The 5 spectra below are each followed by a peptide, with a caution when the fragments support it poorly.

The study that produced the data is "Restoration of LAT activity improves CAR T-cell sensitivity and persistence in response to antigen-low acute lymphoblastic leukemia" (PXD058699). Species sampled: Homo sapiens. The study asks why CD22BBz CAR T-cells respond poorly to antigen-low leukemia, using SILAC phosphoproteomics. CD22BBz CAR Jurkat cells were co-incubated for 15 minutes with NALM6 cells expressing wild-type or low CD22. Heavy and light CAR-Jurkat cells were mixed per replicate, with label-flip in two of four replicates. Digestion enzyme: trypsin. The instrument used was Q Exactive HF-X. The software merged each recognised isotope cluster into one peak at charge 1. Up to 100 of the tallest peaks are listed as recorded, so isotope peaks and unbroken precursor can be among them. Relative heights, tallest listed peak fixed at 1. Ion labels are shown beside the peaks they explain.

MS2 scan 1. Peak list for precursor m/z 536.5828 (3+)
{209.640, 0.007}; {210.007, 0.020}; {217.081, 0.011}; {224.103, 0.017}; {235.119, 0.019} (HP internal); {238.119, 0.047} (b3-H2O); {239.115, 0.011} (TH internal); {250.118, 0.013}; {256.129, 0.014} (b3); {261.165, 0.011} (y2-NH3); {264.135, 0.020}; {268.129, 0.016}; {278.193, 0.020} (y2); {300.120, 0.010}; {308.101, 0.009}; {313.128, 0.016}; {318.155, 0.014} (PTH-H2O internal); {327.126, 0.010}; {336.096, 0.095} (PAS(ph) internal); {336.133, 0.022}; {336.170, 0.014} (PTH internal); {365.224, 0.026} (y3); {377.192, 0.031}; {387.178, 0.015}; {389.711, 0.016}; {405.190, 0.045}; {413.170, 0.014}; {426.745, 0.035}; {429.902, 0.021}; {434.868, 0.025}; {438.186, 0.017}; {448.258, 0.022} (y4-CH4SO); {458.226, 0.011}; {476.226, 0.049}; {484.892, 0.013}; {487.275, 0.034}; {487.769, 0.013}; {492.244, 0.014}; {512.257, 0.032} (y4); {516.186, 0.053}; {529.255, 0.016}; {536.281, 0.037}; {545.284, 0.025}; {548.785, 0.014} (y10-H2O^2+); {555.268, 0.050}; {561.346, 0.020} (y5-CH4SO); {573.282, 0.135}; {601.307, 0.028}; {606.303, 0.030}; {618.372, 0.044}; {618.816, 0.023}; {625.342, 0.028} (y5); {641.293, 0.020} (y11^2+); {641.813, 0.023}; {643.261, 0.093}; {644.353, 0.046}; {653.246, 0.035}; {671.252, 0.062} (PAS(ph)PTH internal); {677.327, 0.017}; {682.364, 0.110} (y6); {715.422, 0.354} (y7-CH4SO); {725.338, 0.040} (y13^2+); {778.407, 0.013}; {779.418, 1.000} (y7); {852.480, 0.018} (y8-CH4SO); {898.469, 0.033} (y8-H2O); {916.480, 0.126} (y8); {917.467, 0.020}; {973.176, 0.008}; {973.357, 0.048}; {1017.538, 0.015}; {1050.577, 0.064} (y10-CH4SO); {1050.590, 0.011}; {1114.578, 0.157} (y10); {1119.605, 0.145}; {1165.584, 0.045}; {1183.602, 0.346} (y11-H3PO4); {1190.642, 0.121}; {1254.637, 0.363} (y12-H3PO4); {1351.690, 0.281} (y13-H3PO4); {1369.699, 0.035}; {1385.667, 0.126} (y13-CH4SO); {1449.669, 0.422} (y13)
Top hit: SAPAS(ph)PTHPGLM(ox)SPR(+6)
How sure: probable
Monoisotopic mass: 1606.7270 Da; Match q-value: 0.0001; Protein's organism: Homo sapiens; Measured neutral mass: 1606.727 Da

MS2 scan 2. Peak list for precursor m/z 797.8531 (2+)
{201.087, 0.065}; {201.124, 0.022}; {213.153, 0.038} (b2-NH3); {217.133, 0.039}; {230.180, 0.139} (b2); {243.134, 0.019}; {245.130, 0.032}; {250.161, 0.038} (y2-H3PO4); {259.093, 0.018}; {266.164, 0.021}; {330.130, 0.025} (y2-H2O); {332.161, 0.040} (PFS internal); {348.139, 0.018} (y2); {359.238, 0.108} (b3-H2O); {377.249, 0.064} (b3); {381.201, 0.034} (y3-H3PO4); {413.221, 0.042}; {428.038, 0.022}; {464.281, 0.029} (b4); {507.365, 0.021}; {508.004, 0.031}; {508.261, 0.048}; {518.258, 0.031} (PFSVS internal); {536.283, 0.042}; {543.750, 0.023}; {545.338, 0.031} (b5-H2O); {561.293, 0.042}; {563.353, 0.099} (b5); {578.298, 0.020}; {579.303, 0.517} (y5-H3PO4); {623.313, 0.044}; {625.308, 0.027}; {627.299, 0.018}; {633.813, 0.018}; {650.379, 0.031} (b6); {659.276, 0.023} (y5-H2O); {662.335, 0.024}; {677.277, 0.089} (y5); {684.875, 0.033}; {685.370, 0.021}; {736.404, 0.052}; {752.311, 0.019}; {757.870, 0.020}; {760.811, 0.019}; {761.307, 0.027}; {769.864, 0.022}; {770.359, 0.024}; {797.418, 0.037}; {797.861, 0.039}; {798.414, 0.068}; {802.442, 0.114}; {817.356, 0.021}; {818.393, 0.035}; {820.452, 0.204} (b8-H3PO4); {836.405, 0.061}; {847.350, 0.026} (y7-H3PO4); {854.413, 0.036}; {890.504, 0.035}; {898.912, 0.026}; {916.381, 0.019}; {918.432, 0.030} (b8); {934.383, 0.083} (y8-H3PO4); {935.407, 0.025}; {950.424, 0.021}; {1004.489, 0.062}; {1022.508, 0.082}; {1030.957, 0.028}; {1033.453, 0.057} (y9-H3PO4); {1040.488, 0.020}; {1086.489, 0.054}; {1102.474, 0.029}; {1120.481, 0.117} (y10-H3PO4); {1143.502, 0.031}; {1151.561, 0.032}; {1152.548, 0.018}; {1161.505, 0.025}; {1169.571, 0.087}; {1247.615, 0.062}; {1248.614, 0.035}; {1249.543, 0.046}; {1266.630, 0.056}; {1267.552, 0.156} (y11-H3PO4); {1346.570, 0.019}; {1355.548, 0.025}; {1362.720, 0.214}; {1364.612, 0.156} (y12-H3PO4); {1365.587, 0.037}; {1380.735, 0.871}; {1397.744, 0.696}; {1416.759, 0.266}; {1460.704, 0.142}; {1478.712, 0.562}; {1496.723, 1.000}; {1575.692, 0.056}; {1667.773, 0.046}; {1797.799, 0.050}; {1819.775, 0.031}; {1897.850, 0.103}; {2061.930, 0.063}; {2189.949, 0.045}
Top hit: K(+4)PFSVSST(ph)PTMS(ph)R(+6)
How sure: possible
Also possible: K(+4)PFSVSS(ph)TPTMS(ph)R(+6) - possible; K(+4)PFSVS(ph)STPTMS(ph)R(+6) - unlikely
Too few site-determining ions to place the modification firmly.
Protein's organism: Homo sapiens; Measured neutral mass: 1593.692 Da

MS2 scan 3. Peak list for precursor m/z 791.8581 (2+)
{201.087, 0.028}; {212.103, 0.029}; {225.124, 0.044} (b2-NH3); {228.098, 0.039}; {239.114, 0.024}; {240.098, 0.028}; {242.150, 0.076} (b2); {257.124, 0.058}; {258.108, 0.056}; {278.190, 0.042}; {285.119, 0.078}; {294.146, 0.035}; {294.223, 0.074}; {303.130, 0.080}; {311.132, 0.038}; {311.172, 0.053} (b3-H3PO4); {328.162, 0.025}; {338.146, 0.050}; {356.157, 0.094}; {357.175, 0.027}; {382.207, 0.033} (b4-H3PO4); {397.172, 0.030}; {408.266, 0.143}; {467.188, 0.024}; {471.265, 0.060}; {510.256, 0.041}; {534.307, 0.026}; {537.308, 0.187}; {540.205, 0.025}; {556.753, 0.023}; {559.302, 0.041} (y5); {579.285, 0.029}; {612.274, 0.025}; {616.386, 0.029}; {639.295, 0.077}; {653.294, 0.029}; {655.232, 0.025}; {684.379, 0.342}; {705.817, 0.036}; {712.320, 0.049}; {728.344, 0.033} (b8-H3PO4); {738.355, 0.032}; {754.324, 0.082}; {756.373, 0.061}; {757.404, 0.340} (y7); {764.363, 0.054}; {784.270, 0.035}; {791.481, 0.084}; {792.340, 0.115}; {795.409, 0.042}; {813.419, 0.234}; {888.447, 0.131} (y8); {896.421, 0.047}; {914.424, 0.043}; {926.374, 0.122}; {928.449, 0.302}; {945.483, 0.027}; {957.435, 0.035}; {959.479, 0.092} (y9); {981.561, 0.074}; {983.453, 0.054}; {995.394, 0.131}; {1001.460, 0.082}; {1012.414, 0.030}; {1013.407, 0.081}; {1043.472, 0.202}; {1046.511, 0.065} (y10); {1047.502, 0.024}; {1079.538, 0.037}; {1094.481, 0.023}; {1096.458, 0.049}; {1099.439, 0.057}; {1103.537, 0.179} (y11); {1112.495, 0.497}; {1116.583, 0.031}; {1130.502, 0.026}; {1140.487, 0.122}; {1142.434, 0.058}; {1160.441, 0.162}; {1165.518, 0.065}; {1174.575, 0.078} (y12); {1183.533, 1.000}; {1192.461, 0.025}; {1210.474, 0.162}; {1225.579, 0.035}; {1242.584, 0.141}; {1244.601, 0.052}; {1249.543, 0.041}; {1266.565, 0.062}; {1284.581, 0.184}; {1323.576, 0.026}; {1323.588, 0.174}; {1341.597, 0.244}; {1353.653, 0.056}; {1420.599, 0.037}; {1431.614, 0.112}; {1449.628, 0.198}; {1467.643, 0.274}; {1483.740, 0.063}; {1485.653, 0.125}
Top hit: LQS(ph)AGSAMPTSSSFK(+4)
How sure: probable
Monoisotopic mass: 1581.7048 Da; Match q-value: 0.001; Protein's organism: Homo sapiens; Measured neutral mass: 1581.702 Da

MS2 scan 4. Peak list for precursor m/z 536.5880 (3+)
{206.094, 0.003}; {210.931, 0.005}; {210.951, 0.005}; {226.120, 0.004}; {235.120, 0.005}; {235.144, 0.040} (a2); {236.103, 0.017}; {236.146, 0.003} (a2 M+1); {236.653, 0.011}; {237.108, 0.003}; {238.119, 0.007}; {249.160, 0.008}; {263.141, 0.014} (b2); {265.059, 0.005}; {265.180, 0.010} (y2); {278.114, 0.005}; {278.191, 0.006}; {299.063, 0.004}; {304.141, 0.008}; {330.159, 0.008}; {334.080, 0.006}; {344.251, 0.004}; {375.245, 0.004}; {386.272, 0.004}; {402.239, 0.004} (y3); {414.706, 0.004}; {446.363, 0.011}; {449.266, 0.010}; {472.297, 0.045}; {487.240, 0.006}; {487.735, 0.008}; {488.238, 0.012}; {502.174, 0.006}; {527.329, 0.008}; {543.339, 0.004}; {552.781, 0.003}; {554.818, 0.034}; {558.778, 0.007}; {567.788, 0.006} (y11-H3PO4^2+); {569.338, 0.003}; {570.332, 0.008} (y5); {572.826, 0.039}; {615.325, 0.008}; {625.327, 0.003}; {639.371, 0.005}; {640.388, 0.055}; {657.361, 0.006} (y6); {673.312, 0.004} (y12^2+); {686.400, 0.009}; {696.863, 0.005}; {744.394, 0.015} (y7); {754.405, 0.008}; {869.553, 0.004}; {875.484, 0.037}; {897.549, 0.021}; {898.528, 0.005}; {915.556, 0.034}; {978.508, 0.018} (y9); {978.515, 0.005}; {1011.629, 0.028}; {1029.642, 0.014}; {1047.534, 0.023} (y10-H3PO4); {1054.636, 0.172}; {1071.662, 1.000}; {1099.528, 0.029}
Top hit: VYISS(ph)PHSSPAHNK(+4)
How sure: possible
Also possible: VYIS(ph)SPHSSPAHNK(+4) - unlikely
Too few site-determining ions to place the modification firmly.
Measured neutral mass: 1606.742 Da

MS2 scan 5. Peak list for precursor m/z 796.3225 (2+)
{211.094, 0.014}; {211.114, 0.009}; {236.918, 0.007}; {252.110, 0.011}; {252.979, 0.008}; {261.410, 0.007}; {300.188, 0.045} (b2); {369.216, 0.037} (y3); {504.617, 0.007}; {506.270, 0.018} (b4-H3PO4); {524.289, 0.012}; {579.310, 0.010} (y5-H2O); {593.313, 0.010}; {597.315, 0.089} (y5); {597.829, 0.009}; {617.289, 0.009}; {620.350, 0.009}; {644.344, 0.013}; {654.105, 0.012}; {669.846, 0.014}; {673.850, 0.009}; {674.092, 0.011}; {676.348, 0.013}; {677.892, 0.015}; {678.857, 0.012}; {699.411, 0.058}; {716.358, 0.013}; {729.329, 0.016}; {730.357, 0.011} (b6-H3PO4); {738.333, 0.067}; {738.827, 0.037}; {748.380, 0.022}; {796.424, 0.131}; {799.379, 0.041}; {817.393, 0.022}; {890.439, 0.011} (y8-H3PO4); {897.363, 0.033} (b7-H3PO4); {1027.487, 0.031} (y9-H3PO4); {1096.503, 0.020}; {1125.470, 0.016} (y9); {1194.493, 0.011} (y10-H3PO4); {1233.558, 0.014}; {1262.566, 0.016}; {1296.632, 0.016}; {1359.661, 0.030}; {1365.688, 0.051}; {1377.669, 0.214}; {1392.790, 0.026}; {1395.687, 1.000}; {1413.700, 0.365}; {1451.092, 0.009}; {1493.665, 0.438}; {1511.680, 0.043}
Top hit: R(+6)HS(ph)HSHS(ph)PMSTR(+6)
How sure: probable
Monoisotopic mass: 1590.6315 Da; Protein's organism: Homo sapiens; Measured neutral mass: 1590.630 Da